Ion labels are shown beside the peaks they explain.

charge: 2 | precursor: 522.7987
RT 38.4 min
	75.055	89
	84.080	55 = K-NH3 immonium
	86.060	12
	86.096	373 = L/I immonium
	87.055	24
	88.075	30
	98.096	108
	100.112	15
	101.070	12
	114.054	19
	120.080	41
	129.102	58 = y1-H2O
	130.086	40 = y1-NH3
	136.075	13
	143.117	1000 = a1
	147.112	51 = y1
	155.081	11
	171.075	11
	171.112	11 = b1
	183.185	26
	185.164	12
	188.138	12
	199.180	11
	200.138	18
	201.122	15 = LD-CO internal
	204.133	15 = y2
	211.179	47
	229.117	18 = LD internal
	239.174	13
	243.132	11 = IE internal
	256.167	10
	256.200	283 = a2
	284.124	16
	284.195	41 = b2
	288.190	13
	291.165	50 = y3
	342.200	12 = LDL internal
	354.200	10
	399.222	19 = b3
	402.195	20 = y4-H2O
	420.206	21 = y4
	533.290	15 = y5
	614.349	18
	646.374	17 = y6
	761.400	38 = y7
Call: (cam)-ILDLIESGK
Assignment confidence: probable
Modifications: carbamidomethylation on the N-terminus
Precursor error: -3.3 ppm
Explained intensity: 79%
Bond coverage: 8 of 8
Neutral mass: 1043.583 Da

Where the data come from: The digesting enzyme was trypsin. For these spectra the fragmentation method was HCD.